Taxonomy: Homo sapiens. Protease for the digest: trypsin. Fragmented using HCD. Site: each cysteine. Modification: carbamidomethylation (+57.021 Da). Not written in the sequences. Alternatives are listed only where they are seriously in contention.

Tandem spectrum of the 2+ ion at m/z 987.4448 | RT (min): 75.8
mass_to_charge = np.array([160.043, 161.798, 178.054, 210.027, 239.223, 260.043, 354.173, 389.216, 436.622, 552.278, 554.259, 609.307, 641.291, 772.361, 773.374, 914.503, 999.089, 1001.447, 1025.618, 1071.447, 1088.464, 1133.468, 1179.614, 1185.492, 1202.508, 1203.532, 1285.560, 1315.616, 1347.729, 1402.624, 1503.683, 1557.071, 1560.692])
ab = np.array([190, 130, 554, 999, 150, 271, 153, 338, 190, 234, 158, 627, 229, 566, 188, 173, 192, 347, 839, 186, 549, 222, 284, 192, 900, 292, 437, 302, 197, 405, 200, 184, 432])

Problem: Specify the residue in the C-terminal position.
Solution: Lysine, K.

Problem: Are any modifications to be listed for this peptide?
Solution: No modifications to list.

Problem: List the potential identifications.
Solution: IGGDAGTSLNSNDYGYGGQK - 99%

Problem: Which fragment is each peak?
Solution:
- y4, 389.216
- y5, 552.278
- b7-H2O, 554.259
- y6, 609.307
- b8-H2O, 641.291
- y7, 772.361
- y9, 1001.447
- y10-NH3, 1071.447
- y10, 1088.464
- b13-NH3, 1185.492
- y13, 1402.624
- y14, 1503.683
- y15, 1560.692

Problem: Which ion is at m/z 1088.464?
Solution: The ion observed at m/z 1088.464 is y10. It represents the last 10 residues (SNDYGYGGQK), charge 1+.

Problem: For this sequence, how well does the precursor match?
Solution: Calculated m/z 987.4454 implies an error of -0.6 ppm.

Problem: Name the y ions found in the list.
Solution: y4, y5, y6, y7, y9, y10, y13, y14 and y15.

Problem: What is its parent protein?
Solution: Far upstream element-binding protein 1 (FUBP1, Q96AE4), residues 45 to 64.